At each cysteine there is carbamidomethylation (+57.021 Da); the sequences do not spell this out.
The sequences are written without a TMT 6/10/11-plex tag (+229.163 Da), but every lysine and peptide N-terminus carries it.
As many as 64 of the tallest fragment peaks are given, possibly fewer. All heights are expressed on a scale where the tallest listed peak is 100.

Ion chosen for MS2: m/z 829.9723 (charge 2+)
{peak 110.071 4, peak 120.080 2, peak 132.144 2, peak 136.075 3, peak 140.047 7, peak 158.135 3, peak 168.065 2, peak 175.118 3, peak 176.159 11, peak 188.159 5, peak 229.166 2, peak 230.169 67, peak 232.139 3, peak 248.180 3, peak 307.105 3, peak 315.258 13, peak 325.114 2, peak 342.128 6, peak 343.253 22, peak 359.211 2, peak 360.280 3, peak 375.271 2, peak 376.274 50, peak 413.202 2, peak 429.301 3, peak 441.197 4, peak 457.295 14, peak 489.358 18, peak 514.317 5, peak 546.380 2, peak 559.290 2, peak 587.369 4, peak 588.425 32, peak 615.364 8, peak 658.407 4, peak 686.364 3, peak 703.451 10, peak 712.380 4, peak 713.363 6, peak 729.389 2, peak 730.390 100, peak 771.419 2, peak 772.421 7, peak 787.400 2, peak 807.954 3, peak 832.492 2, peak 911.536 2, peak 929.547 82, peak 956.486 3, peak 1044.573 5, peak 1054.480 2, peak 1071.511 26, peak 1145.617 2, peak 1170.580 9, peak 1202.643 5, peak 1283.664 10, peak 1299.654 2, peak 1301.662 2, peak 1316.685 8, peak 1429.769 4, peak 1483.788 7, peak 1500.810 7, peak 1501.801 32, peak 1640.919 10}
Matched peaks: 230.169 is cleaved tag, 315.258 is a1, 342.128 is int. DPE, 343.253 is b1, 376.274 is y1, 429.301 is a2, 441.197 is int. PEDV, 457.295 is b2, 489.358 is y2, 514.317 is b3, 587.369 is a4, 588.425 is y3, 615.364 is b4, 703.451 is y4, 712.380 is b5-18, 713.363 is b5-17, 730.390 is b5, 832.492 is y5, 911.536 is y6-18, 929.547 is y6, 956.486 is b7, 1044.573 is y7, 1054.480 is b8-17, 1071.511 is b8, 1145.617 is y8, 1170.580 is b9, 1202.643 is y9, 1283.664 is b10, 1299.654 is y10-17, 1316.685 is y10
Interpretation: LNGTDPEDVIK, probability 0.99
Calculated mass: 1657.9292 Da
Share of listed intensity explained: 77%
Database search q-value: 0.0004
Observed mass: 1657.930 Da
Order not shown by the fragments: none

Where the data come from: The specimen is from Nematostella vectensis. Conditions of this sample: material: decellularized mesoglea (extracellular matrix). Protease used: trypsin. The instrument used was Q Exactive.